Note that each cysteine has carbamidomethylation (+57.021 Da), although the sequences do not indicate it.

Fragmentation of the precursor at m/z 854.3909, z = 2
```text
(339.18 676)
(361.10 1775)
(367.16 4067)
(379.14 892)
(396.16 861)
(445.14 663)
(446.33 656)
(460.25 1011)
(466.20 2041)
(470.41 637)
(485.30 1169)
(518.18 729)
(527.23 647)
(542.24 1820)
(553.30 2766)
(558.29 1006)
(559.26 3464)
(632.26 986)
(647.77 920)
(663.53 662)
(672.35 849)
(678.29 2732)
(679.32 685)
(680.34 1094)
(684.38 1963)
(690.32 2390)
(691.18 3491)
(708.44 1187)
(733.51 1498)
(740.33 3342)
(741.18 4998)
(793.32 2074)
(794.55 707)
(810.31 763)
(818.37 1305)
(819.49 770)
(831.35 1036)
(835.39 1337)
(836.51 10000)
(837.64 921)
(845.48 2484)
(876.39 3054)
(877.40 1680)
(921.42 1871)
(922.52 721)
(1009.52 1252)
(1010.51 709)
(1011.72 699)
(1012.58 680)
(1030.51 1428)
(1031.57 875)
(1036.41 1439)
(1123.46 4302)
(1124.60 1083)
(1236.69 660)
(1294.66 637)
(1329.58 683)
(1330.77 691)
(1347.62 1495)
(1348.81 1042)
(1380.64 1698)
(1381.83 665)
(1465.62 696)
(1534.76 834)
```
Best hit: EVVSGLSDKDMADADR, 99%
Chemical formula: C68H114N20O29S
Theoretical neutral mass: 1706.7781 Da
Error: -6.4 ppm
Matched intensity: 38%
Bond coverage: 10 of 15
Source protein: Lysine--tRNA ligase (lysS, Q1D380)
Position in protein: 341-356
Taxon: Myxococcus xanthus
Observed mass: 1706.767 Da
Order not shown by the fragments: E1-V2, M11-D13, A14-R16
Explained peaks: 361.10 -> y3; 553.30 -> y10-18^2; 647.77 -> y12^2; 672.35 -> b7; 678.29 -> y6; 679.32 -> y6 M+1; 691.18 -> y13^2; 740.33 -> y14^2; 793.32 -> y7; 845.48 -> precursor-18^2; 921.42 -> y8; 922.52 -> y8 M+1; 1030.51 -> b10; 1031.57 -> b10 M+1; 1036.41 -> y9; 1123.46 -> y10; 1124.60 -> y10 M+1; 1236.69 -> y11; 1329.58 -> b13-18; 1347.62 -> b13; 1348.81 -> b13 M+1; 1380.64 -> y13; 1381.83 -> y13 M+1

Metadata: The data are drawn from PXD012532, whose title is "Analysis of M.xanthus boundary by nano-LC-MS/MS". Sample source (organism): Myxococcus xanthus DK 1622. Conditions of this sample: strain: DK1622; material: colony cells from interaction zone; medium: CTT agar (1.5%); pairing: wild type with wild type (non-boundary); genotype: wild type. The protein sample was treated with trypsin for digestion. Fragmentation: CID; instrument: LTQ Orbitrap Velos. Fragment m/z values are accurate only to about 0.5.